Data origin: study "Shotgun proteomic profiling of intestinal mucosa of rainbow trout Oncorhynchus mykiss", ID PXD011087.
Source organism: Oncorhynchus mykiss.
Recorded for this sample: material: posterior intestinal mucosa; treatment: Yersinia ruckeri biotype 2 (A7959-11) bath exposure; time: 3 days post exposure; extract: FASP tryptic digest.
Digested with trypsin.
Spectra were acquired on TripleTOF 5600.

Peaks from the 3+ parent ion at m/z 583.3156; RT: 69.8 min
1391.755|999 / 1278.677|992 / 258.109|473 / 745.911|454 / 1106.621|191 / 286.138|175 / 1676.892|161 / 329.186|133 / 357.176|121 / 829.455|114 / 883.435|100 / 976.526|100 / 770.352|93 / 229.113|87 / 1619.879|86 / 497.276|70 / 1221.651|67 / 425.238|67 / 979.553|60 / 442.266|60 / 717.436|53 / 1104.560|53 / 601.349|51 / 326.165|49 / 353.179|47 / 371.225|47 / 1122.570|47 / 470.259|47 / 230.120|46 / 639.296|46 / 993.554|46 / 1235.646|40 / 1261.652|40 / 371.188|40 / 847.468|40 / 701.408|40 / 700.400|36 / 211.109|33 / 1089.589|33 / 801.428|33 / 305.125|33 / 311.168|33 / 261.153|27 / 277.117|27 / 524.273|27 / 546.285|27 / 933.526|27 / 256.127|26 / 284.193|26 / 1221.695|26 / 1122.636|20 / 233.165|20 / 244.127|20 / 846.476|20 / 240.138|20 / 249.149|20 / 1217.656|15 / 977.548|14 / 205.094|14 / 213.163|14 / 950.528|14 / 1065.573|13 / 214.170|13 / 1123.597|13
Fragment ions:
- 717.436: y(6)
- 846.476: y(7)
- 993.554: y(8)
- 497.276: y(8) 2+
- 1106.621: y(9)
- 1221.651: y(10)
- 1278.677: y(11)
- 1391.755: y(12)
- 745.911: y(13) 2+
- 1619.879: y(14)
- 1676.892: y(15)
- 258.109: b(3)
- 357.176: b(4)
- 470.259: b(5)
- 601.349: y(5)-NH3
- 700.400: y(6)-NH3
- 829.455: y(7)-NH3
- 976.526: y(8)-NH3
- 1089.589: y(9)-NH3
- 1261.652: y(11)-NH3
- 801.428: y(14)-H2O 2+
- 442.266: a(5)
- 277.117: internal FE
- 286.138: internal GEV
Possible peptides:
#1 AGEVLGDLFEVSSIRR (confident, 99%)
PTMs: none
Chemical formula: C76H126N22O25
Calculated mass: 1746.9264 Da
Precursor mass error: -0.8 ppm
Matched intensity: 74%
Bonds covered: 10 of 15
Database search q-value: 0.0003
Order not shown by the fragments: V11-R16